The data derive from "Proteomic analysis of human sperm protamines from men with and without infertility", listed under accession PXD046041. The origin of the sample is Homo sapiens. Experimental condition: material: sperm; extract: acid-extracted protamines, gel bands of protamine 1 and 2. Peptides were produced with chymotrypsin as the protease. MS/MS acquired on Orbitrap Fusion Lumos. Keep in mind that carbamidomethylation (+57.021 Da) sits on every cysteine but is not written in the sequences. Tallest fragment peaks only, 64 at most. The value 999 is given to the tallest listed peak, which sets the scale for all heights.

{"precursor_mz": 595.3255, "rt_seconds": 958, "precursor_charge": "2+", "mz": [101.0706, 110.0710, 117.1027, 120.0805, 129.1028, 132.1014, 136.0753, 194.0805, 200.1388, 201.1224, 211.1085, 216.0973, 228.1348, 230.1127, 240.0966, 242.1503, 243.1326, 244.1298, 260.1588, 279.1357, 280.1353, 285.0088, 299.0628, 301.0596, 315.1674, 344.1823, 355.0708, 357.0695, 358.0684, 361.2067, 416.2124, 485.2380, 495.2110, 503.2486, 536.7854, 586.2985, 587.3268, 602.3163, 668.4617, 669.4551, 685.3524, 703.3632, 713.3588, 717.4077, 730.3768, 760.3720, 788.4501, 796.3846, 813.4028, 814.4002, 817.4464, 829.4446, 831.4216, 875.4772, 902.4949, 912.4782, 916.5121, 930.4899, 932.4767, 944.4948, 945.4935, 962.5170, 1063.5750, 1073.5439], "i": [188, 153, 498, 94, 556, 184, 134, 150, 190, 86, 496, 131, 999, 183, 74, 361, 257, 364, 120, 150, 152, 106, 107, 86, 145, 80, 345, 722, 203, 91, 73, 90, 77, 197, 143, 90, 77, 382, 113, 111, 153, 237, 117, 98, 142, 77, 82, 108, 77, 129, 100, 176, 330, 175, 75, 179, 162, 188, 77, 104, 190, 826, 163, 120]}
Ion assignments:
| m/z | ion |
|---|---|
| 132.1014 | y1 +L |
| 260.1588 | y2 +Q |
| 361.2067 | y3 +T |
| 717.4077 | y6 +KEV |
| 788.4501 | y7 +A |
| 875.4772 | y8 +S |
| 962.5170 | y9 +S |
| 228.1348 | b2 +VQ |
| 315.1674 | b3 +S |
| 730.3768 | b7 |
| 829.4446 | b8 +V |
| 930.4899 | b9 +T |
| 242.1503 | y2-H2O |
| 243.1326 | y2-NH3 |
| 344.1823 | y3-NH3 |
| 944.4948 | y9-H2O |
| 945.4935 | y9-NH3 |
| 1073.5439 | y10-NH3 |
| 536.7854 | y10-H2O++ |
| 211.1085 | b2-NH3 |
| 713.3588 | b7-NH3 |
| 912.4782 | b9-H2O |
| 200.1388 | a2 |
| 902.4949 | a9 |
| 416.2124 | int. SAKE |
| 101.0706 | immonium Q |
Peptide: VQSSAKEVTQL, firm
Modified residues: none; Formula: C50H88N14O19; Precursor error: +1.2 ppm; Explained intensity: 45%; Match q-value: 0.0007; Taxon: Homo sapiens; Specificity: one end was not made by the enzyme